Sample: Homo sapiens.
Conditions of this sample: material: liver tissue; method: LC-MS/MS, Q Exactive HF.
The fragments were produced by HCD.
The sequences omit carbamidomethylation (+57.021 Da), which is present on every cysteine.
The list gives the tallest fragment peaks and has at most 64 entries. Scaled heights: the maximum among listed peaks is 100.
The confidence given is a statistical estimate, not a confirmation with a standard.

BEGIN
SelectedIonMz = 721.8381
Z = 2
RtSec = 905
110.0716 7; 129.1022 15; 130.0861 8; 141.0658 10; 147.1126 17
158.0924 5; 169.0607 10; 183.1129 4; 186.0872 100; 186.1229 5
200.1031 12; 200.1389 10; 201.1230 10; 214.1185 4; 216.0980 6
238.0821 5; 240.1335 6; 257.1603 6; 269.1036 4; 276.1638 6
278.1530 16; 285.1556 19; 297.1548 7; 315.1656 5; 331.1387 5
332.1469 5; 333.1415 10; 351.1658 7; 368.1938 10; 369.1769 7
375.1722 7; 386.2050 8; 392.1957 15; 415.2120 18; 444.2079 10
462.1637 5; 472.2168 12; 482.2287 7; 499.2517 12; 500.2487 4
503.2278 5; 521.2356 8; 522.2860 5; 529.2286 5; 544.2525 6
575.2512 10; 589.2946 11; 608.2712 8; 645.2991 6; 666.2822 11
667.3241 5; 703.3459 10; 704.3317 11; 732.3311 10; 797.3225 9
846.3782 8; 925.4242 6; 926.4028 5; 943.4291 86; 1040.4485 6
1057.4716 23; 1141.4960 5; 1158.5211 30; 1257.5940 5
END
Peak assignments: 147.1126: y1, 278.1530: y2, 415.2120: y3, 544.2525: y4, 645.2991: y5, 732.3311: y6, 846.3782: y7, 943.4291: y8, 472.2168: y8(2+), 1057.4716: y9, 1158.5211: y10, 1257.5940: y11, 186.0872: b2, 285.1556: b3, 386.2050: b4, 500.2487: b5, 129.1022: y1-H2O, 130.0861: y1-NH3, 925.4242: y8-H2O, 926.4028: y8-NH3, 1040.4485: y9-NH3, 1141.4960: y10-NH3, 169.0607: b2-NH3, 368.1938: b4-H2O, 369.1769: b4-NH3, 158.0924: a2, 257.1603: a3, 183.1129: internal VT-H2O, 186.1229: internal NV-CO, 201.1230: internal VT, 214.1185: internal NV, 216.0980: internal TN, 297.1548: internal NVT-H2O, 315.1656: internal NVT, 529.2286: internal PNSTE, 666.2822: internal PNSTEH, 110.0716: imm. H
Call: ANVTNPNSTEHMK
Conf.: firm
Mods: none | Molecular formula: C58H95N19O22S | Calculated monoisotopic mass: 1441.6620 Da | Error: -0.2 ppm | Explained intensity: 70% | Bonds covered: 11 of 12 | Species: Homo sapiens | Neutral mass: 1441.662 Da | Order not fixed by the main ion series: A1-N2